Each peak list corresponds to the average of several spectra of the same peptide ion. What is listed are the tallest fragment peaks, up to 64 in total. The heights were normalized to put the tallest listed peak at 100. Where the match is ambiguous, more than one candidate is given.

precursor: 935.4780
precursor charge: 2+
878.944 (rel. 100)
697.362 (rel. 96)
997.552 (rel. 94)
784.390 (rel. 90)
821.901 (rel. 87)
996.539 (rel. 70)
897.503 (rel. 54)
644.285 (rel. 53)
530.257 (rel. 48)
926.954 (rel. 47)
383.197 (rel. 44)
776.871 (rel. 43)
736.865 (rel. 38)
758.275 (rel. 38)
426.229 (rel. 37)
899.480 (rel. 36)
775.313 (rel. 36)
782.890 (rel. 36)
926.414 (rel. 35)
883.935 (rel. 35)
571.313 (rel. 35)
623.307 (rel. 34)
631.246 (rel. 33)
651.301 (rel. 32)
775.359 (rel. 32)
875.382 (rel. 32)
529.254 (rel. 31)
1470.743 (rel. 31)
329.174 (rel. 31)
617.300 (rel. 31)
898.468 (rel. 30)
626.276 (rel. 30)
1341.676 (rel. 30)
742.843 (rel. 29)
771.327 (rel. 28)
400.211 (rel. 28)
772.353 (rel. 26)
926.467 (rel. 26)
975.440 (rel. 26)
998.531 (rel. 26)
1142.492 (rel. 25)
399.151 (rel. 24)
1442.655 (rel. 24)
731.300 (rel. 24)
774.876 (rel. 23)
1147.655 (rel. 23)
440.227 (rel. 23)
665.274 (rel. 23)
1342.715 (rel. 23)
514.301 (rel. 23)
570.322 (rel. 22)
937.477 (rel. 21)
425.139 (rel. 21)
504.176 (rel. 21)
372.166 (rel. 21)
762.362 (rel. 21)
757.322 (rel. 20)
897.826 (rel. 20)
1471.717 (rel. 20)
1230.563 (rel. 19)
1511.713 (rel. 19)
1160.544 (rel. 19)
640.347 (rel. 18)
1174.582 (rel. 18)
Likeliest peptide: NLTAEDMVVLSGAHTVGR
P(correct): 0.99
Elemental formula: C78H132N24O27S | Theoretical neutral mass: 1868.9414 Da | Share of listed intensity explained: 40% | Cleavages seen: 10 of 17 | Order taken from the database: N1-L2, V9-L10, A13-R18
Ion assignments:
mz,ion
640.35,y6
697.36,y7
784.39,y8
996.54,y10
1341.68,y13
1470.74,y14
821.90,y16^2
329.17,b3
400.21,b4
529.25,b5
644.29,b6
775.31,b7
1230.56,b12
623.31,y6-NH3
440.23,y9-H2O^2
762.36,y15-H2O^2
383.20,b4-NH3
626.28,b6-H2O
757.32,b7-H2O
758.28,b7-NH3
926.47,precursor-H2O^2
926.95,precursor-NH3^2

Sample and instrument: Sample species: Zea mays. Fragmentation technique: CID.